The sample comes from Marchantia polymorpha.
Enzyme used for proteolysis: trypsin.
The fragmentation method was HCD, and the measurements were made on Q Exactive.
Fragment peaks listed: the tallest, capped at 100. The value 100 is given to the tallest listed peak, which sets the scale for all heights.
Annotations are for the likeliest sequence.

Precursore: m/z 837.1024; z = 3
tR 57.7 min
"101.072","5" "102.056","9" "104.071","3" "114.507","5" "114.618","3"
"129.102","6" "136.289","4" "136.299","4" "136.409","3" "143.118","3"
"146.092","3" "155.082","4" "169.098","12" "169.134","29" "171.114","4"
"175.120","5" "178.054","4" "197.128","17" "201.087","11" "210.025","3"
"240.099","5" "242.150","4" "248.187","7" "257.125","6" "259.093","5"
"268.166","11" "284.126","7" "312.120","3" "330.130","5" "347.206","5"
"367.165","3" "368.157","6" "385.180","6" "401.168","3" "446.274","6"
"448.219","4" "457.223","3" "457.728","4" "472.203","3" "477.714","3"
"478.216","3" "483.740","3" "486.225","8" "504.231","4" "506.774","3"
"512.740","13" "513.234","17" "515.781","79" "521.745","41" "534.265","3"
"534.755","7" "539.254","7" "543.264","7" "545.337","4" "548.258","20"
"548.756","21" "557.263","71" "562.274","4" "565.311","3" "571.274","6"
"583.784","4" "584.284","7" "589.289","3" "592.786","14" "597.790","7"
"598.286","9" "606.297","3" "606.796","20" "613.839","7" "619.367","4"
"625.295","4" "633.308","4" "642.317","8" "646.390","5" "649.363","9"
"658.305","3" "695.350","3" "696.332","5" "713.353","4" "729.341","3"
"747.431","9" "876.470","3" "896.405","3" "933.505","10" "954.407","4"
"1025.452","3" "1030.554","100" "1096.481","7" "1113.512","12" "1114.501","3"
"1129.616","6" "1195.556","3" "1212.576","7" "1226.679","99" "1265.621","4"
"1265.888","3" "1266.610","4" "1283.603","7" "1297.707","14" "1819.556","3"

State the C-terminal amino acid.
Arginine (R).

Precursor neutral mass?
Subtract 1.00728 from the m/z and multiply the result by 3: 2508.285 Da.

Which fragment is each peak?
y1 +R 175.120, y3 +TA 347.206, y4 +V 446.274, y5 +V 545.337, y6 +T 646.390, y7 +T 747.431, y8 +E 876.470, y9 +G 933.505, y10 +P 1030.554, y10 2+ 515.781, y11 +V 1129.616, y11 2+ 565.311, y12 +P 1226.679, y12 2+ 613.839, y13 +A 1297.707, y13 2+ 649.363, b2 +QQ 257.125, b3 +Q 385.180, b5 +KE 642.317, b6 +A 713.353, b8 2+ +EE 486.225, b9 2+ +A 521.745, b10 +A 1113.512, b10 2+ 557.263, b11 +V 1212.576, b11 2+ 606.796, b12 +A 1283.603, y10-H2O 2+ 506.774, b2-NH3 240.099, b3-H2O 367.165, b3-NH3 368.157, b5-NH3 625.295, b6-H2O 695.350, b6-NH3 696.332, b8-NH3 954.407, b8-NH3 2+ 477.714, b9-NH3 1025.452, b9-H2O 2+ 512.740, b9-NH3 2+ 513.234, b10-NH3 1096.481, b10-H2O 2+ 548.258, b10-NH3 2+ 548.756, b11-NH3 1195.556, b11-H2O 2+ 597.790, b11-NH3 2+ 598.286, b12-H2O 1265.621, b12-NH3 1266.610, b12-H2O 2+ 633.308, a1 101.072, int. AV-CO 143.118, int. PG 155.082, int. AP 169.098, int. PV-CO 169.134, int. AV 171.114, int. PV 197.128, int. EA 201.087, int. AAV 242.150, int. EE 259.093, int. VAP 268.166, int. PGE 284.126, int. EAE-H2O 312.120, int. EAE 330.130, int. AEEA 401.168, imm E 102.056, b8-NH3 2+ iso1 478.216

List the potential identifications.
QQQKEAEEAAVAPVPGETTVVTAR - 99%